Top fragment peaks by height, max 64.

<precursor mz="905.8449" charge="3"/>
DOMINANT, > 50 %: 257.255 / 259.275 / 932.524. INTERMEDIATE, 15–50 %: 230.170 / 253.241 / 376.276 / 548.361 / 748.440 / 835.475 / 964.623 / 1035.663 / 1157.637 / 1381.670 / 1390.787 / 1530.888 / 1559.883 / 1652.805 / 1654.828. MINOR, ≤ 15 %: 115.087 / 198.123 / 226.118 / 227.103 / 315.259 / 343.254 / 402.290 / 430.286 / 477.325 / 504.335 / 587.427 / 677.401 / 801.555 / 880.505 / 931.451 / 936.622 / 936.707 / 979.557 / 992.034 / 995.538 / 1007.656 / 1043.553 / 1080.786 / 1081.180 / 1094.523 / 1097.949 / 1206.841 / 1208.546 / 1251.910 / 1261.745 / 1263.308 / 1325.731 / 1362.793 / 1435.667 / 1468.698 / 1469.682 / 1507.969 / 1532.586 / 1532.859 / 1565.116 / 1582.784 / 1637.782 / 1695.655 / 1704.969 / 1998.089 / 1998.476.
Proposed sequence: [+229.1629]-K[+229.1629]LTYAPEEPAPQPSAEATK[+229.1629], probability 0.99
Molecular formula: C114[13C]12H202N25[15N]3O37; Error: +1.1 ppm; Matched intensity: 43%; Organism: Mytilus galloprovincialis
Peaks accounted for:
376.276: y1
477.325: y2
548.361: y3
677.401: y4
748.440: y5
835.475: y6
932.524: y7
1157.637: y9
1325.731: y11
587.427: b1
801.555: b3
964.623: b4
1035.663: b5
1261.745: b7
1390.787: b8
1043.553: y8-NH3
230.170: whole tag

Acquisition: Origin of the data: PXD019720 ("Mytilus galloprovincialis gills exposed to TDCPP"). The sample was prepared from Mytilus galloprovincialis. Sample conditions: run type: fraction series; material: gills; mixed conditions: control, solvent control (acetone) and TDCPP 10 µg/L at 7 and 28 days; extract: high pH reversed-phase peptide fraction; fraction: fraction 4. The peptides result from digestion with trypsin. These spectra were measured on LTQ Orbitrap Elite.